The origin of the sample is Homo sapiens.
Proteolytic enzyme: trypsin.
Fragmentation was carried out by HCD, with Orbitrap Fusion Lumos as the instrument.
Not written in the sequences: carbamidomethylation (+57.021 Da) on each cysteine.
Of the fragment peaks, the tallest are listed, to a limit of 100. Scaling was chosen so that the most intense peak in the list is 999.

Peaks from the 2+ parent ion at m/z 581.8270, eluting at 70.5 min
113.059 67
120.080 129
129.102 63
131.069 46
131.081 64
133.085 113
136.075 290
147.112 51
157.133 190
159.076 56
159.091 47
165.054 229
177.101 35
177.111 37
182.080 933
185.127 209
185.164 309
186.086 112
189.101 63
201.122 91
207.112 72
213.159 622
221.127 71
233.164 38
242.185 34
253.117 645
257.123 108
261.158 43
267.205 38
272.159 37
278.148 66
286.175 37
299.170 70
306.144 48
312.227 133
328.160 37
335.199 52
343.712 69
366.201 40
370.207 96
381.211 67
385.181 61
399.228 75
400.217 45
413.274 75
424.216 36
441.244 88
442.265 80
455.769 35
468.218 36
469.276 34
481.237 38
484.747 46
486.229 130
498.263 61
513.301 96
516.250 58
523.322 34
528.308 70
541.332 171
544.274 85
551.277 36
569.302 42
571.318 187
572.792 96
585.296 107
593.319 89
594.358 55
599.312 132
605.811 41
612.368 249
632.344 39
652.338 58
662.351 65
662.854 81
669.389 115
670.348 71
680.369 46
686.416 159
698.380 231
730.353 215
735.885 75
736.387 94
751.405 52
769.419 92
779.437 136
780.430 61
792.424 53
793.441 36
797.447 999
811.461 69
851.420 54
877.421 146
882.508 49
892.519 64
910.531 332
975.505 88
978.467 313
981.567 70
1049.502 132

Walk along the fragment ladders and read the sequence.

Given a precursor m/z of 581.8270 and a charge of 2+, the neutral mass equals 1161.639 Da.

y ladder, read from the C-terminal end, beginning with water plus a proton (19.018):
y1 182.080: +163.062 = Y
y2 253.117: +71.037 = A
y3 366.201: +113.084 = L/I
y5 551.277: +185.076 = a gap consistent with A + N, or G + Q
y? 851.420: +300.143 = an unread stretch
From the last y ion to the intact peptide (MH+): 311.23 = an unread stretch

b-ion ladder, read starting at the N-terminus, from a single proton (1.007):
b2 213.159: +212.152 = a gap consistent with L/I + V
b3 312.227: +99.068 = V
b4 413.274: +101.047 = T
b? 541.332: +128.058 = a gap consistent with Q, or A + G
b? 612.368: +71.036 = A
b? 669.389: +57.021 = G
b? 797.447: +128.058 = Q
b? 910.531: +113.084 = L/I
b? 981.567: +71.036 = A
MH+ - H2O - last b ion: 163.07 = Y

These singly charged ions give only part of the sequence: <212.152>VT<128.058>AGQLAY. Leu and Ile weigh the same, so both are written L.

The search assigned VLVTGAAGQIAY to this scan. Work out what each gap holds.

The gap of 212.152 is VL, calculated 212.152.
The gap of 128.058 is GA, calculated 128.059.
The peptide's calculated mass is 1161.639 Da.

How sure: secure, 99%
Ions assigned:
797.447,b9+
182.080,y1+
253.117,y2+
213.159,b2+
910.531,b10+
185.164,a2+
136.075,imm(Y)
612.368,b7+
185.127,internal IA
157.133,internal IA-CO
541.332,b6+
779.437,b9-H2O+
312.227,b3+
669.389,b8+
186.086,internal GQ
257.123,internal AGQ
370.207,internal AGQI
201.122,internal VT
413.274,b4+
981.567,b11+
299.170,internal GQI
892.519,b10-H2O+
131.081,internal TG-CO
159.076,internal TG
594.358,b7-H2O+
851.420,y9+
366.201,y3+
328.160,internal AAGQ
551.277,y5+
523.322,b6-H2O+